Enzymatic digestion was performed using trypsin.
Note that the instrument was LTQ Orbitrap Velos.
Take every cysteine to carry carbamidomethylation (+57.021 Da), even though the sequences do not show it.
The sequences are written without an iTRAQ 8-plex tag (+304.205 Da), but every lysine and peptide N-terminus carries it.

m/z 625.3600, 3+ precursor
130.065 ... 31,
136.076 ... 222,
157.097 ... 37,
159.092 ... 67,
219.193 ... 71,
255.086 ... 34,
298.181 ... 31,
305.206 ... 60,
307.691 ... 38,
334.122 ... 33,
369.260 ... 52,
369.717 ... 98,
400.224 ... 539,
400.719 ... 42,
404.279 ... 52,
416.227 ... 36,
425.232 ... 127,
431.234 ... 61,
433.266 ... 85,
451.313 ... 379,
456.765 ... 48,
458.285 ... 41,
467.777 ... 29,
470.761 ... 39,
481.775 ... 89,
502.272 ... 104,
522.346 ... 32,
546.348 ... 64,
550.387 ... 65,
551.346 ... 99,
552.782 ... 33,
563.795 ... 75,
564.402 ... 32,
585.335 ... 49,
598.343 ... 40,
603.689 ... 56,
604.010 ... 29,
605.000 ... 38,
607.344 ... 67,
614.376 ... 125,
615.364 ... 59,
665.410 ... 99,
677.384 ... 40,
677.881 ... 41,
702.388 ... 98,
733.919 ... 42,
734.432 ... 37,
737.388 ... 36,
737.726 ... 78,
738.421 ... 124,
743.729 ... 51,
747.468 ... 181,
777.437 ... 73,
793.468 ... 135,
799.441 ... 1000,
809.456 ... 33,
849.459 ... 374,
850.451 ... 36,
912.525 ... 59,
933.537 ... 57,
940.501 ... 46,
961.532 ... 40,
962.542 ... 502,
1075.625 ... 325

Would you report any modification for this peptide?
No.

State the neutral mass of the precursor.
(m/z − 1.00728) × 3 = 1873.058 Da.

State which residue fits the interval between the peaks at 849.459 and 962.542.
It works out to 113.083, which fits leucine or isoleucine (L/I) (residue mass 113.084).

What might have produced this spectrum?
QLSTDILPSLAANAR
Match confidence: 99%

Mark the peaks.
y8++: 400.224
y4: 431.234
b1: 433.266
y9++: 456.765
y5: 502.272
b2: 546.348
y7: 702.388
b4: 734.432
y8: 799.441
b5: 849.459
y9: 912.525
b6: 962.542
b7: 1075.625